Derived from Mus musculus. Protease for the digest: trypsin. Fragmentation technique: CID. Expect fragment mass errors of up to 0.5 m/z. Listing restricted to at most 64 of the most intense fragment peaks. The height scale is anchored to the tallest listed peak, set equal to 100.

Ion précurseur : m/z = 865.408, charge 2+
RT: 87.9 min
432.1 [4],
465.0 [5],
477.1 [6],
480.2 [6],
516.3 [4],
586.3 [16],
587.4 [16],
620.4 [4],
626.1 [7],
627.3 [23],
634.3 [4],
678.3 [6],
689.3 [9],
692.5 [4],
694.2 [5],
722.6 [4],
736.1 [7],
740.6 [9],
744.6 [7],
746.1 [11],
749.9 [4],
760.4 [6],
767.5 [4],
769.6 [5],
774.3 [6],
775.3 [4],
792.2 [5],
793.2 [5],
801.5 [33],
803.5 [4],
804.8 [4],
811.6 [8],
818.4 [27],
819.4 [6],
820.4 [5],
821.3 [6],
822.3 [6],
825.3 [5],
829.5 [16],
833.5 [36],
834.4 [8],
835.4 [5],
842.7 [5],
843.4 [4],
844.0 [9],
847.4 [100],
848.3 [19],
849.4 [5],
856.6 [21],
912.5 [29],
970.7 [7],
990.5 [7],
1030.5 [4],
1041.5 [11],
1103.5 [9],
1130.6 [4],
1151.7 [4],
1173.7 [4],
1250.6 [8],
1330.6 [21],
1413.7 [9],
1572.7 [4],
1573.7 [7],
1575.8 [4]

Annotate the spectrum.
ion	m/z
b2	480.2
b3	627.3
y5	689.3
b4	740.6
a5	769.6
y6	818.4
y6 iso1	819.4
parent-H2O++	856.6
b6	912.5
y8	990.5
b7	1041.5
y9	1103.5
y10	1250.6
b9	1330.6
y11	1413.7

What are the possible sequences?
(+229.16)-SYFLGDEC(+57.02)EPQR (0.99)

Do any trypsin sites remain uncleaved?
Count: 0.

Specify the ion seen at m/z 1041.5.
The peak at m/z 1041.5 is assigned to b7, which represents the first 7 residues (SYFLGDE), charge 1+.

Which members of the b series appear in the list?
b2, b3, b4, b6, b7 and b9.